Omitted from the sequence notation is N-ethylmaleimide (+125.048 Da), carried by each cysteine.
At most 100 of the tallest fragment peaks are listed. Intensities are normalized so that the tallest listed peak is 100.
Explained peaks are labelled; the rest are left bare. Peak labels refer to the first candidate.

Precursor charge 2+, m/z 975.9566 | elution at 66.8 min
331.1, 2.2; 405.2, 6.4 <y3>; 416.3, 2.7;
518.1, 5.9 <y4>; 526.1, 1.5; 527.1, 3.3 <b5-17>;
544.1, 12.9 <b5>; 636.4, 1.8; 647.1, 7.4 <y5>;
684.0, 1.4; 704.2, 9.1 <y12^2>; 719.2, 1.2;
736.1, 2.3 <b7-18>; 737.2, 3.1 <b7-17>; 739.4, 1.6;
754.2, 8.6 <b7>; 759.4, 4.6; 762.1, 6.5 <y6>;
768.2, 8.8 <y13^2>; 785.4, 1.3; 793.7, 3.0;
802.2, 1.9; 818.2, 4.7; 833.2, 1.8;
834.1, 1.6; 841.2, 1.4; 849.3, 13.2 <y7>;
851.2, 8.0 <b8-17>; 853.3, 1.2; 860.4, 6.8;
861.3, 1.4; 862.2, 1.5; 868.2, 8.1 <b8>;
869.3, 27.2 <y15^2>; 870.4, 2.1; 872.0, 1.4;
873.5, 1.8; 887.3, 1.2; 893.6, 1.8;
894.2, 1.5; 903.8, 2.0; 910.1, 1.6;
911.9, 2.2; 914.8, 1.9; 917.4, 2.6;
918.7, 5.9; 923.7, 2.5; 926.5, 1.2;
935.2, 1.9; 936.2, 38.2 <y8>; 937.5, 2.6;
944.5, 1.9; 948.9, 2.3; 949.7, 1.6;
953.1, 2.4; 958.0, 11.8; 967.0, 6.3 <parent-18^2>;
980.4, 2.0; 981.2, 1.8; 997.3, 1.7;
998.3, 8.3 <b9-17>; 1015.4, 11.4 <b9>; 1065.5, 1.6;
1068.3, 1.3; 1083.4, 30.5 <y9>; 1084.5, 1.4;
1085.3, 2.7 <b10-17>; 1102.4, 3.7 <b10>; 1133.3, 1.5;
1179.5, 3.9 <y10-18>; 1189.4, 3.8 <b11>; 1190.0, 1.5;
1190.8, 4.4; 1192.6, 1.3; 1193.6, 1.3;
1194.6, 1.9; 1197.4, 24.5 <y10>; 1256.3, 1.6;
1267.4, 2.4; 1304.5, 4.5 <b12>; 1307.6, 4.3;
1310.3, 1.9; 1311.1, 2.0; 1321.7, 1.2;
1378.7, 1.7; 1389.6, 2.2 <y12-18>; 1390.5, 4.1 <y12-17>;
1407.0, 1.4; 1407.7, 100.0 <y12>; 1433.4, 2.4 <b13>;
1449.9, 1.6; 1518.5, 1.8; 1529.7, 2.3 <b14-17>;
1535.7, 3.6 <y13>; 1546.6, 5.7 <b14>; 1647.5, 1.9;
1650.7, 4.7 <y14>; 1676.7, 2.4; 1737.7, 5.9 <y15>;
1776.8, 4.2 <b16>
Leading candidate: NVSDQPLNFSSDELTER
Est. probability: 99%
Mods: none | Chemical formula: C81H127N23O33 | Error: +1.0 ppm | Matched intensity: 74% | Cleavages seen: 13 of 16 | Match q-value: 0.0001 | Precursor neutral mass: 1949.899 Da

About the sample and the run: The proteins underwent trypsin digestion. Mass spectrometer: Orbitrap Fusion Lumos. Fragmentation method: CID. Low-resolution MS/MS; allow 0.5 m/z on fragment masses.